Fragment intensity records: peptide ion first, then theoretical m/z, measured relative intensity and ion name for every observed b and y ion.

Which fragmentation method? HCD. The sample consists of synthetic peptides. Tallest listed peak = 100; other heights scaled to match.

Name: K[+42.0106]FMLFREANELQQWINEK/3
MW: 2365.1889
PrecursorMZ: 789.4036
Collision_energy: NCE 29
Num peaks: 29
147.113 10 y1
276.155 11 y2
318.181 63 b2
390.198 51 y3
449.222 39 b3
497.763 9 b7²⁺
503.282 29 y4
533.281 5 b8²⁺
562.306 10 b4
590.303 23 b9²⁺
654.824 37 b10²⁺
689.362 42 y5
711.366 5 b11²⁺
775.395 5 b12²⁺
817.420 35 y6
829.418 5 y13²⁺
839.424 9 b13²⁺
902.952 28 y14²⁺
932.464 4 b14²⁺
945.479 35 y7
959.495 33 y15²⁺
994.518 4 b7
1025.015 100 y16²⁺
1058.563 14 y8
1065.555 16 b8
1098.549 29 y17²⁺
1179.598 12 b9
1308.641 24 b10
1421.725 12 b11

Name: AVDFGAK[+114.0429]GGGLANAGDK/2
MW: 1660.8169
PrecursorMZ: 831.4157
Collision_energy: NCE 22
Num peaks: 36
147.113 5 y1
171.113 3 b2
262.140 3 y2
286.140 17 b3
319.161 16 y3
390.198 11 y4
433.208 7 b4
490.230 7 b5
504.241 17 y5
551.286 7 y11²⁺
561.267 16 b6
575.278 17 y6
586.805 11 y12²⁺
615.315 20 y13²⁺
688.362 6 y7
688.849 78 y14²⁺
745.384 13 y8
746.363 86 y15²⁺
758.363 5 b16²⁺
795.897 5 y16²⁺
802.405 18 y9
803.405 58 b7
859.427 100 y10
860.426 21 b8
917.448 7 b9
974.469 4 b10
1087.553 11 b11
1101.565 39 y11
1158.590 12 b12
1172.602 12 y12
1229.623 32 y13
1272.633 6 b13
1343.670 10 b14
1400.692 3 b15
1491.719 5 y15
1515.719 5 b16

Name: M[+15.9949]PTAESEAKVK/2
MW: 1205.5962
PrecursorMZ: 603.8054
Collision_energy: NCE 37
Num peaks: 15
147.113 50 y1
245.095 100 b2
246.181 61 y2
346.143 10 b3
374.276 30 y3
431.237 10 y8²⁺
445.313 51 y4
530.288 46 y10²⁺
546.223 10 b5
574.356 14 y5
661.388 62 y6
790.430 49 y7
861.468 56 y8
962.515 63 y9
1059.568 31 y10

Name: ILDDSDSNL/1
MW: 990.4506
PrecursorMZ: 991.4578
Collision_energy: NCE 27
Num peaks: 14
227.175 37 b2
246.145 10 y2
333.177 7 y3
342.202 24 b3
448.204 9 y4
457.229 39 b4
535.236 23 y5
544.261 44 b5
650.263 19 y6
659.288 100 b6
746.320 76 b7
765.290 31 y7
860.363 74 b8
878.374 26 y8

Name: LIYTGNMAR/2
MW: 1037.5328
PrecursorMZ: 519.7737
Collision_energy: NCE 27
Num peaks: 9
175.119 2 y1
227.175 27 b2
390.239 2 b3
406.690 8 y7²⁺
491.239 1 y4
548.261 18 y5
649.309 28 y6
812.372 100 y7
925.456 5 y8

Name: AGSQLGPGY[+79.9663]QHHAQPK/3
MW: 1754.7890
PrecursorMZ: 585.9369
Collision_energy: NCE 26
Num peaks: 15
129.066 2 b2
216.098 7 b3
244.166 6 y2
344.156 5 b4
443.261 1 y4
457.241 7 b5
544.737 1 y8²⁺
573.248 3 y9²⁺
621.774 33 y10²⁺
650.285 100 y11²⁺
706.827 38 y12²⁺
717.379 1 y6
770.856 1 y13²⁺
814.372 3 y14²⁺
842.883 2 y15²⁺

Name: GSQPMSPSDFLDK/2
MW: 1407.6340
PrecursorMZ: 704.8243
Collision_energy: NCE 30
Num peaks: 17
145.061 4 b2
147.113 6 y1
262.140 10 y2
273.119 5 b3
370.172 3 b4
375.224 5 y3
411.206 3 y7²⁺
454.722 2 y8²⁺
522.292 14 y4
568.768 33 y10²⁺
588.245 1 b6
637.319 4 y5
724.351 3 y6
821.404 53 y7
908.436 43 y8
1039.476 17 y9
1136.529 100 y10

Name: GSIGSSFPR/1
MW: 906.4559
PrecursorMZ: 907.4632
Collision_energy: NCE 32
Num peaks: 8
175.119 36 y1
258.145 9 b3
272.172 100 y2
315.166 16 b4
419.240 27 y3
489.230 20 b6
506.272 16 y4
636.299 14 b7

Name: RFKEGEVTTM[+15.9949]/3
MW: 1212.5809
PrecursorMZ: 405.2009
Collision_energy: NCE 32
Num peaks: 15
166.053 100 y1
267.101 12 y2
281.161 33 b4²⁺
304.177 53 b2
309.672 7 b5²⁺
374.193 21 b6²⁺
423.727 11 b7²⁺
432.272 46 b3
474.251 4 b8²⁺
524.775 6 b9²⁺
561.314 12 b4
618.336 12 b5
747.378 37 b6
846.447 9 b7
947.495 3 b8

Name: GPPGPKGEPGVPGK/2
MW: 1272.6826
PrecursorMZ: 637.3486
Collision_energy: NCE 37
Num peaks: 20
147.113 19 y1
155.081 20 b2
204.134 32 y2
252.134 3 b3
301.187 100 y3
309.156 3 b4
406.208 1 b5
437.725 1 b10²⁺
534.303 4 b6
554.330 7 y6
560.311 1 y12²⁺
591.325 2 b7
720.367 15 b8
740.394 1 y8
817.420 2 b9
874.442 14 b10
965.541 2 y10
973.510 41 b11
1022.563 2 y11
1119.616 8 y12

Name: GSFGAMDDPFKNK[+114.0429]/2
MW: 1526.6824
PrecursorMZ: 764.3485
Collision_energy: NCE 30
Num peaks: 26
145.061 3 b2
261.156 24 y1
292.129 6 b3
349.151 14 b4
375.199 28 y2
420.188 16 b5
503.294 28 y3
551.228 4 b6
554.758 3 y8²⁺
590.277 5 y9²⁺
618.788 5 y10²⁺
650.362 10 y4
666.255 3 b7
692.322 8 y11²⁺
735.838 5 y12²⁺
747.415 100 y5
781.282 6 b8
862.442 23 y6
977.469 36 y7
1025.403 3 b10
1108.509 39 y8
1153.498 3 b11
1179.546 15 y9
1236.568 21 y10
1267.541 6 b12
1383.636 2 y11

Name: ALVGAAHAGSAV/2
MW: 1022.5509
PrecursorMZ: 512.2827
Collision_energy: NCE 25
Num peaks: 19
118.086 13 y1
185.128 100 b2
189.123 8 y2
284.197 19 b3
341.218 4 b4
404.214 2 y5
412.255 3 b5
418.225 3 b10²⁺
420.222 49 y10²⁺
453.743 2 b11²⁺
476.764 3 y11²⁺
541.273 4 y6
612.310 7 y7
683.347 7 y8
740.369 58 y9
748.410 1 b9
835.442 4 b10
839.437 43 y10
906.479 4 b11

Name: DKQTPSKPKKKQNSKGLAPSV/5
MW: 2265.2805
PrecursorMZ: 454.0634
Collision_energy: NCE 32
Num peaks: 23
118.086 100 y1
205.118 23 y2
244.129 35 b2
302.171 7 y3
372.188 19 b3
422.922 3 b11³⁺
465.609 2 b12³⁺
473.235 15 b4
486.292 2 y5
503.623 1 b13³⁺
505.785 4 b9²⁺
532.634 1 b14³⁺
566.340 1 y16³⁺
569.833 1 b10²⁺
575.332 4 b15³⁺
594.339 5 b16³⁺
632.034 5 b17³⁺
632.374 5 y18³⁺
655.713 16 b18³⁺
657.320 2 b6
741.444 2 y14²⁺
754.931 2 b13²⁺
785.415 2 b7

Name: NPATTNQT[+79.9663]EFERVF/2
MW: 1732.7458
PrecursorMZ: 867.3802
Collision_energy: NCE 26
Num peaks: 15
166.086 11 y1
212.103 53 b2
283.140 23 b3
384.188 23 b4
421.256 22 y3
485.235 13 b5
550.298 17 y4
697.367 33 y5
735.306 42 b12²⁺
784.841 51 b13²⁺
810.359 100 y13²⁺
826.409 24 y6
1249.525 28 y9
1350.573 36 y10
1451.620 56 y11